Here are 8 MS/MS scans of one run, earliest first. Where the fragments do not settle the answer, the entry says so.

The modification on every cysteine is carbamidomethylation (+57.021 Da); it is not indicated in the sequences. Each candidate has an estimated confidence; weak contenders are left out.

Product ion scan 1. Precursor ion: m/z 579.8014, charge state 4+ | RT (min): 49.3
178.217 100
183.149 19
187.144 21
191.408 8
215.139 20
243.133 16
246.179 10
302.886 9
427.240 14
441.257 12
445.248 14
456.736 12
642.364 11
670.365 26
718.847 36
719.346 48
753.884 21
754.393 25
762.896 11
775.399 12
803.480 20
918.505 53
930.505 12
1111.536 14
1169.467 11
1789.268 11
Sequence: RSPSK(gg)PLPEVTDEYKNDVK
Est. probability: 90%
Theoretical neutral mass: 2315.1757 Da
Intensity explained: 26%
Backbone bonds with an ion: 5 of 18
Protein's organism: Homo sapiens
Residues the ladder does not order: R1-K5, P8-V10, T11-D17, V18-K19
Interpreted peaks:
719.346  y12^2 isotope
718.847  y12^2
670.365  b5
1111.536  y9
775.399  y13^2
246.179  y2

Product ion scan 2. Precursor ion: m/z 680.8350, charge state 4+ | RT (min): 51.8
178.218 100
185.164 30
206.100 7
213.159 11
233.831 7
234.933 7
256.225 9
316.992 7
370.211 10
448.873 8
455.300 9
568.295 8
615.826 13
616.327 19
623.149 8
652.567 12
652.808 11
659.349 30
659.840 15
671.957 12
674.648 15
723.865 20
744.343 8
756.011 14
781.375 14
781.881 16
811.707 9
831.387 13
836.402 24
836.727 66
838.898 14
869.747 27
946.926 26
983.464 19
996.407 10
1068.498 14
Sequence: IVK(gg)MNKSEDDESGAGELTREELR
Est. probability: 80%
Alternative assignments: IVKMNK(gg)SEDDESGAGELTREELR, 10%
The fragments leave the site open.
Protein's organism: Homo sapiens
Interpreted peaks, taking the likeliest candidate:
836.727  y21^3
659.349  y12^2
185.164  a2
869.747  y22^3
946.926  y17^2
723.865  y13^2
616.327  internal-K(gg)MNK
781.881  y14^2 isotope
756.011  y20^3
781.375  y14^2
838.898  y15^2
615.826  y11^2
652.567  y22^4
213.159  b2
455.300  b3
811.707  b21^3

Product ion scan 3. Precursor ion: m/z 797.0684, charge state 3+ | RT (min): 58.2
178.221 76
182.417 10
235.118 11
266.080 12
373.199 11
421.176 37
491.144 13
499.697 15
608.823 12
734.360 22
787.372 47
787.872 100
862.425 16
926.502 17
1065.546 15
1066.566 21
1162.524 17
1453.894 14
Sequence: ASGAGK(gg)AIGVLTSGGDAQGM(ox)NAAVR
Est. probability: 60%
Alternative assignments: something else, 40%
Interpreted peaks:
734.360  y7
1162.524  y12
926.502  b10
862.425  y8

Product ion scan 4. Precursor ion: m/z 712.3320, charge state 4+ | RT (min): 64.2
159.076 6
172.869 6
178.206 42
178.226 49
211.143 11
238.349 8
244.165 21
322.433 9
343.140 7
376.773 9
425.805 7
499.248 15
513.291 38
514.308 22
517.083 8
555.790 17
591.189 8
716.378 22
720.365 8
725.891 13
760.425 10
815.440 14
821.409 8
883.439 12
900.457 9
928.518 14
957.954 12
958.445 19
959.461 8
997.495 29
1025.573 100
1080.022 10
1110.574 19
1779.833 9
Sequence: LASGEDDPFDSDFSCPVK(gg)LHRDPK
Est. probability: 60%
Alternative assignments: something else, 40%
Interpreted peaks:
244.165  y2
725.891  y11^2
957.954  y15^2
1080.022  y17^2
900.457  y14^2

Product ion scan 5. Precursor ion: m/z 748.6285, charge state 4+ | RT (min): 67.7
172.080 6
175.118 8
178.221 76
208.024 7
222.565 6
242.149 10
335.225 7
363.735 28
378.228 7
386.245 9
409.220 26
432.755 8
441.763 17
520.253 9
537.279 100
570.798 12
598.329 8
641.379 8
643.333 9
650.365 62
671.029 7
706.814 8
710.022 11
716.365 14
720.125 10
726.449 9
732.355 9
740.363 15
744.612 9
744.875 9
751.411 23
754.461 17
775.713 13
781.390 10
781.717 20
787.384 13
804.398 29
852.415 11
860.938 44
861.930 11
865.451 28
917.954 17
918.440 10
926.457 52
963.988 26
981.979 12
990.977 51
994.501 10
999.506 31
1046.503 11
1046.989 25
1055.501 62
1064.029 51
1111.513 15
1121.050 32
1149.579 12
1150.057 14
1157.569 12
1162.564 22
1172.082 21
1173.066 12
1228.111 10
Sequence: LREK(gg)LQEEMLQREEAENTLQSFR
Est. probability: 99%
Theoretical neutral mass: 2990.4880 Da
Intensity explained: 68%
Backbone bonds with an ion: 16 of 22
Protein's organism: Homo sapiens
Residues the ladder does not order: L1-K4, R12-E14, S21-F22
Interpreted peaks:
537.279  y4
650.365  y5
1055.501  y17^2
926.457  y15^2
990.977  y16^2
1064.029  b16^2
860.938  y14^2
1121.050  b17^2
999.506  b15^2
804.398  y13^2
865.451  y7
963.988  b14^2
409.220  y3
1046.989  y17-NH3^2
751.411  y6
1162.564  b18-H2O^2
441.763  b6^2
754.461  b5
917.954  y15-NH3^2
740.363  y12^2
570.798  b8^2
981.979  y16-H2O^2
1046.503  y17-H2O^2
852.415  y14-NH3^2
1228.111  b19^2
781.390  b18^3
994.501  y8
242.149  internal-LQ
520.253  y4-NH3
641.379  b4
175.118  y1
432.755  b6-H2O^2

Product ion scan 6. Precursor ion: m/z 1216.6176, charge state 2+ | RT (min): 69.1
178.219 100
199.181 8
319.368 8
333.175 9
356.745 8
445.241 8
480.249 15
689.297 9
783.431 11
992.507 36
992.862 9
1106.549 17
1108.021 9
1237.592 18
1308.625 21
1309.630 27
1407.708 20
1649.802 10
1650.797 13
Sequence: LIGDAAK(gg)NQVAMNPTNTVFDAK
Est. probability: 90%
Theoretical neutral mass: 2431.2166 Da
Intensity explained: 58%
Backbone bonds with an ion: 8 of 21
Protein's organism: Homo sapiens
Residues the ladder does not order: L1-K7, N8-Q9, P14-V18, D20-K22
Interpreted peaks:
992.507  y9
1309.630  y12 isotope
1308.625  y12
1407.708  y13
1237.592  y11
1106.549  y10
480.249  y4
1650.797  y15 isotope
783.431  b7
1649.802  y15
333.175  y3
199.181  a2

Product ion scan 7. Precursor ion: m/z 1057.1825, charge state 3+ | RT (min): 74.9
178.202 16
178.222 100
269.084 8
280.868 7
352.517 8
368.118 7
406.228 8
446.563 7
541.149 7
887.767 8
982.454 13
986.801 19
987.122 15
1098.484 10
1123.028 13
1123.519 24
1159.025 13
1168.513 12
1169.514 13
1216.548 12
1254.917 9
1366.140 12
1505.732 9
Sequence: VLGGLGK(gg)DAPSLEEVEGHVADGSATEMGTTK
Est. probability: 60%
Alternative assignments: something else, 40%
Interpreted peaks:
982.454  y10
1123.028  y22^2
1169.514  y12 isotope
1168.513  y12
406.228  y4

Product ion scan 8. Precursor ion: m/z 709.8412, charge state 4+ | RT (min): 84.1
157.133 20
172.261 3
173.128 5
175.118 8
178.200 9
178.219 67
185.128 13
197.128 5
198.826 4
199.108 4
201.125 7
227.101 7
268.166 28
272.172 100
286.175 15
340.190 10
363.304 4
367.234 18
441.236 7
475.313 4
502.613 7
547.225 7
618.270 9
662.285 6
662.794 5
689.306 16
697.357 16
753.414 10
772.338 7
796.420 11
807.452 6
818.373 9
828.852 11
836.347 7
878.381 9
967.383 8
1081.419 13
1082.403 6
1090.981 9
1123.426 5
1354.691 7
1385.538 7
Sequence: ALTVPELTQQVFDAK(gg)NMM(ox)AACDPR
Est. probability: 90%
Alternative assignments: ALTVPELTQQVFDAK(gg)NM(ox)MAACDPR, 5%
The fragments leave the site open.
Theoretical neutral mass: 2835.3354 Da
Intensity explained: 67%
Backbone bonds with an ion: 13 of 23
Protein's organism: Homo sapiens
Residues the ladder does not order: A1-L2, V4-Q10, F12-A14, C21-D22
Interpreted peaks, taking the likeliest candidate:
272.172  y2
268.166  b3-H2O
157.133  a2
367.234  b4-H2O
697.357  internal-PELTQQ
689.306  y6
286.175  b3
185.128  b2
1081.419  y9
828.852  y13^2
878.381  y14^2
618.270  y5
967.383  y8
175.118  y1
547.225  y4
201.125  internal-TV
441.236  internal-PELT
772.338  y7-CH4SO
836.347  y7
227.101  internal-PE
662.285  y10^2
807.452  b8-H2O
197.128  internal-VP
173.128  internal-TV-CO
199.108  internal-PE-CO

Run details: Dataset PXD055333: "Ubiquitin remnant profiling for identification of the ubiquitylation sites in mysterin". Sample origin: Homo sapiens. Protease used: trypsin. Peptides were fragmented with HCD and the spectra were recorded on Orbitrap Fusion Lumos.